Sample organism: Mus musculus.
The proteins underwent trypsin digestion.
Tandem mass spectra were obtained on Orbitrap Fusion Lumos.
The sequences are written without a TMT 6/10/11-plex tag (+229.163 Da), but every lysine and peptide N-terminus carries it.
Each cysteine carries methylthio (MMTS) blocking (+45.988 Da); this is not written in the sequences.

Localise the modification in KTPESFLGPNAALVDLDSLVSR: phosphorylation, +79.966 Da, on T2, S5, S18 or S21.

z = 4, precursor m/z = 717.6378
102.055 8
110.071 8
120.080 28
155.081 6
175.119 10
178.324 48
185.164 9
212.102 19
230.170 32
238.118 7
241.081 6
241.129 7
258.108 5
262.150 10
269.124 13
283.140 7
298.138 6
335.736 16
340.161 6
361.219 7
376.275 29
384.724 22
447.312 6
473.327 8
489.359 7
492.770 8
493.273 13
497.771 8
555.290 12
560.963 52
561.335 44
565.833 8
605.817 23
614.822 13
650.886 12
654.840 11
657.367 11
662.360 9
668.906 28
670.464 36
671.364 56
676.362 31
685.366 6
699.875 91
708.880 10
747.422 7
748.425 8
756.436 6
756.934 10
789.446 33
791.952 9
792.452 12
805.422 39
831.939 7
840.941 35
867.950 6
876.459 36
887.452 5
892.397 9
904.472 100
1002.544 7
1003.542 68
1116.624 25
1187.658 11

The modification lies on T2, hence KT(+79.97)PESFLGPNAALVDLDSLVSR. For b2^2 at 384.724 and b4^2 at 497.771, T2 gives a match and placement on S5 gives none. T2, not S18, is consistent with b8^2 at 699.875, y8 at 904.472 and y9 at 1003.542. Compatible with b8^2 at 699.875, y8 at 904.472 and y9 at 1003.542: T2. Not compatible: S21.

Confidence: 0.99
Fragment ions: 904.472 -> y8, 699.875 -> b8^2, 1003.542 -> y9, 671.364 -> b7^2, 561.335 -> y5, 805.422 -> b10^2, 876.459 -> b12^2, 670.464 -> b2-98, 840.941 -> b11^2, 789.446 -> y7, 230.170 -> tag ion, 676.362 -> y6, 120.080 -> imm F, 1116.624 -> y10, 605.817 -> b6-18^2, 384.724 -> b2^2, 212.102 -> int PN, 335.736 -> b2-98^2, 614.822 -> b6^2, 269.124 -> int GPN, 493.273 -> y9-18^2, 792.452 -> b11-98^2 iso1, 650.886 -> b8-98^2, 1187.658 -> y11, 175.119 -> y1, 262.150 -> y2, 756.934 -> b10-98^2 iso1, 791.952 -> b11-98^2, 662.360 -> b7-18^2, 102.055 -> imm E, 565.833 -> b6-98^2, 497.771 -> b4^2, 283.140 -> int PNA, 831.939 -> b11-18^2, 361.219 -> y3, 867.950 -> b12-17^2, 340.161 -> int GPNA, 756.436 -> b10-98^2, 155.081 -> int GP, 887.452 -> y8-17